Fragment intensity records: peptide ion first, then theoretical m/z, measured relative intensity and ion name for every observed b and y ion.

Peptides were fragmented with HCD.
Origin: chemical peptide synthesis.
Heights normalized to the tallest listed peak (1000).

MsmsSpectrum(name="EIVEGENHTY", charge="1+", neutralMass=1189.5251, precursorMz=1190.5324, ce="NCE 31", peakList={243.134: (300, "b2"), 283.129: (130, "y2"), 342.202: (190, "b3"), 420.188: (1000, "y3"), 471.245: (120, "b4"), 528.266: (110, "b5"), 534.231: (600, "y4"), 657.309: (230, "b6"), 663.273: (120, "y5"), 720.295: (760, "y6"), 771.352: (170, "b7"), 849.337: (390, "y7"), 908.411: (900, "b8"), 948.406: (310, "y8"), 1009.458: (560, "b9"), 1061.490: (40, "y9")})

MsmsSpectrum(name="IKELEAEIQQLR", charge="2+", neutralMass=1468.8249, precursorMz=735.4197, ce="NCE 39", peakList={175.119: (400, "y1"), 242.186: (260, "b2"), 288.203: (110, "y2"), 371.229: (430, "b3"), 416.262: (110, "y3"), 484.313: (10, "b4"), 544.320: (180, "y4"), 613.356: (10, "b5"), 657.404: (470, "y5"), 678.878: (50, "y11(2+)"), 786.447: (300, "y6"), 813.435: (10, "b7"), 857.484: (900, "y7"), 986.527: (710, "y8"), 1099.611: (790, "y9"), 1228.653: (1000, "y10"), 1356.748: (40, "y11")})

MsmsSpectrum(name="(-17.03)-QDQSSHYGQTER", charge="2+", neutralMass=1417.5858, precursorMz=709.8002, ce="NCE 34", peakList={175.119: (270, "y1"), 227.066: (70, "b2"), 304.162: (60, "y2"), 355.125: (330, "b3"), 405.209: (140, "y3"), 442.157: (70, "b4"), 445.709: (380, "y7(2+)"), 489.225: (130, "y8(2+)"), 529.189: (10, "b5"), 532.741: (120, "y9(2+)"), 533.268: (110, "y4"), 590.289: (910, "y5"), 596.771: (70, "y10(2+)"), 654.284: (10, "y11(2+)"), 666.248: (330, "b6"), 753.353: (1000, "y6"), 829.311: (110, "b7"), 886.333: (50, "b8"), 890.411: (350, "y7"), 977.444: (180, "y8"), 1014.391: (60, "b9"), 1064.476: (100, "y9"), 1115.439: (10, "b10"), 1244.481: (30, "b11")})

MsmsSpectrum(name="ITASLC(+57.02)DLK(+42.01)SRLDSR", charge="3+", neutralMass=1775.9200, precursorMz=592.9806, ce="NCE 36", peakList={175.119: (70, "y1"), 215.139: (140, "b2"), 262.151: (1000, "y2"), 367.201: (10, "y6(2+)"), 373.208: (20, "b4"), 377.178: (20, "y3"), 452.254: (20, "y7(2+)"), 490.262: (30, "y4"), 508.796: (300, "y8(2+)"), 566.309: (100, "y9(2+)"), 646.323: (300, "b6"), 702.867: (150, "y11(2+)"), 746.383: (400, "y12(2+)"), 781.901: (670, "y13(2+)"), 832.425: (460, "y14(2+)")})

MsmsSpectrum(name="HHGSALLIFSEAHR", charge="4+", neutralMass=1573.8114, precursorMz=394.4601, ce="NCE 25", peakList={175.119: (100, "y1"), 192.111: (20, "y3(2+)"), 210.093: (60, "b4(2+)"), 245.611: (70, "b5(2+)"), 256.632: (30, "y4(2+)"), 275.125: (190, "b2"), 287.152: (60, "y7(3+)"), 300.148: (150, "y5(2+)"), 302.154: (120, "b6(2+)"), 312.178: (80, "y2"), 324.847: (40, "y8(3+)"), 332.147: (20, "b3"), 358.696: (140, "b7(2+)"), 373.683: (760, "y6(2+)"), 383.215: (210, "y3"), 415.238: (20, "b8(2+)"), 419.179: (80, "b4"), 430.225: (470, "y7(2+)"), 486.767: (250, "y8(2+)"), 490.216: (740, "b5"), 512.258: (270, "y4"), 543.309: (30, "y9(2+)"), 599.290: (1000, "y5"), 603.300: (830, "b6"), 716.384: (350, "b7"), 746.358: (900, "y6"), 829.468: (30, "b8"), 859.442: (90, "y7")})

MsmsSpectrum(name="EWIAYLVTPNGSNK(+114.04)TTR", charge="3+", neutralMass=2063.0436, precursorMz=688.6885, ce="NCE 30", peakList={175.119: (110, "y1"), 276.167: (50, "y2"), 316.129: (380, "b2"), 377.214: (50, "y3"), 429.213: (100, "b3"), 496.249: (30, "y8(2+)"), 500.250: (30, "b4"), 544.776: (1000, "y9(2+)"), 595.300: (530, "y10(2+)"), 644.834: (30, "y11(2+)"), 663.314: (70, "b5"), 701.376: (60, "y12(2+)"), 733.395: (50, "y5"), 776.398: (50, "b6"), 782.908: (50, "y13(2+)"), 818.426: (40, "y14(2+)"), 820.427: (90, "y6"), 875.466: (40, "b7"), 877.449: (180, "y7"), 991.492: (150, "y8"), 1088.544: (940, "y9"), 1189.592: (290, "y10"), 1288.660: (80, "y11")})

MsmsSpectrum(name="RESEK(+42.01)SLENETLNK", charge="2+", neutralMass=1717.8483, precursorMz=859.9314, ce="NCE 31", peakList={147.113: (280, "y1"), 261.156: (1000, "y2"), 286.151: (50, "b2"), 374.240: (360, "y3"), 475.287: (330, "y4"), 501.249: (60, "b8(2+)"), 502.226: (150, "b4"), 558.270: (60, "b9(2+)"), 604.330: (50, "y5"), 622.791: (440, "b10(2+)"), 672.331: (350, "b5"), 673.315: (150, "b11(2+)"), 718.373: (130, "y6"), 759.363: (300, "b6"), 847.416: (50, "y7"), 872.447: (500, "b7"), 960.500: (40, "y8"), 1001.490: (850, "b8"), 1115.533: (360, "b9"), 1244.575: (610, "b10"), 1345.623: (560, "b11"), 1458.707: (490, "b12"), 1572.750: (250, "b13")})

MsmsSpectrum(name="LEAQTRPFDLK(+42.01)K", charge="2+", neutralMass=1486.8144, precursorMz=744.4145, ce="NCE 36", peakList={147.113: (230, "y1"), 243.134: (260, "b2"), 314.171: (20, "b3"), 317.218: (300, "y2"), 430.302: (140, "y3"), 442.230: (20, "b4"), 545.329: (20, "y4"), 623.351: (110, "y10(2+)"), 687.872: (30, "y11(2+)"), 699.378: (130, "b6"), 789.451: (100, "y6"), 943.500: (30, "b8"), 1046.599: (130, "y8"), 1058.526: (1000, "b9"), 1171.611: (190, "b10"), 1174.658: (60, "y9"), 1245.695: (220, "y10"), 1341.716: (130, "b11"), 1374.738: (70, "y11")})

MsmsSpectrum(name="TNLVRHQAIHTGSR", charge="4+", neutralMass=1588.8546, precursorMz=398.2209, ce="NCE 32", peakList={175.119: (130, "y1"), 210.614: (30, "y4(2+)"), 216.098: (270, "b2"), 262.151: (50, "y2"), 279.143: (410, "y5(2+)"), 319.172: (410, "y3"), 329.182: (30, "b3"), 335.685: (60, "y6(2+)"), 361.209: (30, "b6(2+)"), 371.204: (60, "y7(2+)"), 388.211: (60, "y10(3+)"), 420.220: (1000, "y4"), 421.234: (340, "y11(3+)"), 424.570: (90, "b11(3+)"), 425.238: (70, "b7(2+)"), 435.233: (20, "y8(2+)"), 458.929: (310, "y12(3+)"), 460.757: (70, "b8(2+)"), 496.943: (130, "y13(3+)"), 503.762: (60, "y9(2+)"), 517.299: (10, "b9(2+)"), 557.279: (720, "y5"), 581.813: (80, "y10(2+)"), 584.352: (20, "b5"), 631.347: (190, "y11(2+)"), 636.352: (120, "b11(2+)"), 670.363: (160, "y6"), 687.889: (30, "y12(2+)"), 721.410: (20, "b6"), 741.400: (100, "y7"), 869.459: (30, "y8"), 1006.518: (10, "y9")})